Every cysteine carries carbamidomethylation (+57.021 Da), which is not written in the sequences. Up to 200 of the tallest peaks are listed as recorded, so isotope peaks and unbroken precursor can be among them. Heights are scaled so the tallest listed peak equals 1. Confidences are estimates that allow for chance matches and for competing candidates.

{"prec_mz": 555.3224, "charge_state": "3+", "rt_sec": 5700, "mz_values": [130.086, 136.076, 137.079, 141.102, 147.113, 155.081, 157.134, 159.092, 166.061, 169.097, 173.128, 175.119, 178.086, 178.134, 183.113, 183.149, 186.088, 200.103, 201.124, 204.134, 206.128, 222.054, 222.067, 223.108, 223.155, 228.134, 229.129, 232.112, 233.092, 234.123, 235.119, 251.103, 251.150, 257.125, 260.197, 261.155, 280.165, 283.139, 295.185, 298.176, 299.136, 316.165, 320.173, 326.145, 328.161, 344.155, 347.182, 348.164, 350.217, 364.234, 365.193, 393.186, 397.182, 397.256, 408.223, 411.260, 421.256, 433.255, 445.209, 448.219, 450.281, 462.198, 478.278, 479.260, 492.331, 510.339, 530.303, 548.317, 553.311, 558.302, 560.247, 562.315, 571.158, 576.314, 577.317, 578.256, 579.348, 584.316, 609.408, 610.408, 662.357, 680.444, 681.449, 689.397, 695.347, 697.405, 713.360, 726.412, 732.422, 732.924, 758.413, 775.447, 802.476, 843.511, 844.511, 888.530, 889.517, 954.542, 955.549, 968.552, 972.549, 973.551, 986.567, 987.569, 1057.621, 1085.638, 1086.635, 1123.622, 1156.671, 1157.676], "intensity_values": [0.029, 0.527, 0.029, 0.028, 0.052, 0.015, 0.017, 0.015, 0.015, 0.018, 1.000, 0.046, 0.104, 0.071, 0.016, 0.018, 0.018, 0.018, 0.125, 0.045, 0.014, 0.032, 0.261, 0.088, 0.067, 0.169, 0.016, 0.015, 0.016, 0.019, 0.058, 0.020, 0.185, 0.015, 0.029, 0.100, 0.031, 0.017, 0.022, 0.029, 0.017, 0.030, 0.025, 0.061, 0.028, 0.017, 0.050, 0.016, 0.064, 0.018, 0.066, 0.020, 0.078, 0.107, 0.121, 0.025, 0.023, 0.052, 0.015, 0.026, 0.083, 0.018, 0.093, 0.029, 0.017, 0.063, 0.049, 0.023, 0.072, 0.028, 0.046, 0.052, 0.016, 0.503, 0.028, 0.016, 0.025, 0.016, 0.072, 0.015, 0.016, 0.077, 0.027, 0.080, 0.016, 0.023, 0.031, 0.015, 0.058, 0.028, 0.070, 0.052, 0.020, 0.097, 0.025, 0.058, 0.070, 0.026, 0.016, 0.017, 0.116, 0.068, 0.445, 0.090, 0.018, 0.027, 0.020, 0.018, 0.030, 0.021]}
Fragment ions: 147.11 = y1 +K; 204.13 = y2 +G; 261.16 = y3 +G; 408.22 = y4 +F; 479.26 = y5 +A; 576.31 = y6 +P; 689.40 = y7 +L; 802.48 = y8 +L; 889.52 = y9 +S; 986.57 = y10 +P; 1123.62 = y11 +H; 562.32 = y11²⁺; 732.42 = y14²⁺ +LNI; 201.12 = b2 +SI; 775.45 = b7; 130.09 = y1-NH3; 968.55 = y10-H2O; 553.31 = y11-H2O²⁺; 183.11 = b2-H2O; 758.41 = b7-NH3; 173.13 = a2; 141.10 = int(PA-CO); 169.10 = int(PA); 223.16 = int(IH-CO); 228.13 = int(LN); 235.12 = int(HP); 251.15 = int(IH); 280.17 = int(PSL-H2O); 298.18 = int(PSL); 316.17 = int(PAF); 365.19 = int(NIH); 411.26 = int(PSLL); 478.28 = int(LNIH); 579.35 = int(PSLLPA); 577.32 = y6 iso1; 732.92 = y14²⁺ iso1; 987.57 = y10 iso1
Sequence: SILNIHPSLLPAFGGK 99%
Calculated monoisotopic mass: 1662.9457 Da
Mass error: -0.2 ppm
Cleavages seen: 12 of 15
Species: Cajanus cajan
Precursor neutral mass: 1662.945 Da
Order not shown by the fragments: S1-I2, L3-I5
Likely co-fragmented peptide: YSGAGAAIEYAVLHLK [z=3] - 251.10 = b2; 260.20 = y2; 397.26 = y3; 510.34 = y4; 578.26 = b7; 609.41 = y5; 680.44 = y6; 843.51 = y7; 972.55 = y8; 1085.64 = y9; 1156.67 = y10

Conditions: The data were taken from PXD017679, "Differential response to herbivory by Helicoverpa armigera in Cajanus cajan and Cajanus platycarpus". Organism: Cajanus cajan. Sample conditions: material: leaf. The peptides come from proteins digested with trypsin. Mass spectrometer used: Q Exactive HF.